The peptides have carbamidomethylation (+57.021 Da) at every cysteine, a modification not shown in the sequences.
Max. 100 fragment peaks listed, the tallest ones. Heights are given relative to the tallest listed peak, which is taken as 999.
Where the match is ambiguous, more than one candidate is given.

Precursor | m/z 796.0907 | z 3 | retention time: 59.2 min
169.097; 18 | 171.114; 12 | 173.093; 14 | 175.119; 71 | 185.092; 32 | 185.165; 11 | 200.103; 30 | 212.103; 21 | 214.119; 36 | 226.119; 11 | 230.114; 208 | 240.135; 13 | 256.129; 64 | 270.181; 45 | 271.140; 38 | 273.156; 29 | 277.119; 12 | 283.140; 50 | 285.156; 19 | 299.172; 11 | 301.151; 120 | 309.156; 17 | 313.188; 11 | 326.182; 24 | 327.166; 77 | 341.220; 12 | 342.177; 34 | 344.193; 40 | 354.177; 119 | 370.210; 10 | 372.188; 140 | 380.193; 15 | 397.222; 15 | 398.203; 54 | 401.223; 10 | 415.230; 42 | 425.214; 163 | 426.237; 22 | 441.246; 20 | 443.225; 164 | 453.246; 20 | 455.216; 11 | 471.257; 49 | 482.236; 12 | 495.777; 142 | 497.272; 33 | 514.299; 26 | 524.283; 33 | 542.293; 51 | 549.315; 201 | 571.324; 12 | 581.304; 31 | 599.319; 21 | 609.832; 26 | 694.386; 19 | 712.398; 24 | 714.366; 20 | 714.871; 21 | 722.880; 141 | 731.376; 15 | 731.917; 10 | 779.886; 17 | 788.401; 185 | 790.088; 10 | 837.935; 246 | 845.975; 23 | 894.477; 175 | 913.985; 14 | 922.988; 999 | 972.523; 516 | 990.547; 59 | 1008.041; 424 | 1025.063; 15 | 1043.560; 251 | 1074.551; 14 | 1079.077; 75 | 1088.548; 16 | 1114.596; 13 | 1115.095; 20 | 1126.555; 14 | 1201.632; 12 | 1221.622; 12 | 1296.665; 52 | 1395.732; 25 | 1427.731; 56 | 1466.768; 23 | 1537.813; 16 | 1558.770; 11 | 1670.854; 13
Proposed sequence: TGAAAAVGLVMPELDGRLDGFAVR, probability 0.99
Molecular formula: C104H172N30O32S | Theoretical neutral mass: 2385.2475 Da | Intensity explained: 87% | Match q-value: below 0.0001 | Observed mass: 2385.250 Da | Residues the ladder does not order: T1-G2, P12-E13, L14-D15, G16-D19, G20-V23
Marked peaks: 171.114 = int(AV), 175.119 = y1, 200.103 = int(GAA), 212.103 = b3-18, 214.119 = int(AAA), 230.114 = b3, 270.181 = int(VGL), 271.140 = int(GAAA), 273.156 = a4, 283.140 = b4-18, 285.156 = int(AAAA), 299.172 = int(AAVG), 301.151 = b4, 313.188 = int(AAAV), 341.220 = int(AVGL), 344.193 = a5, 354.177 = b5-18, 372.188 = b5, 401.223 = int(GLVM), 415.230 = a6, 425.214 = b6-18, 443.225 = b6, 455.216 = int(PELD), 495.777 = y9^2+, 514.299 = a7, 524.283 = b7-18, 542.293 = b7, 549.315 = y5, 571.324 = a8, 581.304 = b8-18, 599.319 = b8, 609.832 = y11^2+, 694.386 = b9-18, 712.398 = b9, 714.366 = y13-17^2+, 714.871 = y13-17^2+ isotope, 722.880 = y13^2+, 779.886 = y14-17^2+, 788.401 = y14^2+, 790.088 = parent-18^3+, 837.935 = y15^2+, 894.477 = y16^2+, 913.985 = y17-18^2+, 922.988 = y17^2+, 972.523 = y18^2+, 990.547 = y9, 1008.041 = y19^2+, 1043.560 = y20^2+, 1079.077 = y21^2+, 1088.548 = y10-17, 1114.596 = y22^2+, 1115.095 = y22^2+ isotope, 1201.632 = y11-17, 1427.731 = y13-17, 1558.770 = y14-17

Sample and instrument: This sample is of Cupriavidus necator H16 origin. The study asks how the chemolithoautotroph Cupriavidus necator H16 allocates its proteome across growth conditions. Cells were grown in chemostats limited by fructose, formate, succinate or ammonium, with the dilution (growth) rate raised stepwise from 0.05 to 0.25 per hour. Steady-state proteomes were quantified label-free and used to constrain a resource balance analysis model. Recorded for this sample: strain: H16 (DSM 428); genome: GCA_000009285.2; material: whole cells; setting: chemostat steady state; medium: minimal medium, ammonium limitation (fructose carbon source); dilution rate: 0.25 per hour. Digestion of the proteins employed trypsin. Fragmentation was carried out by HCD, with Q Exactive HF as the instrument.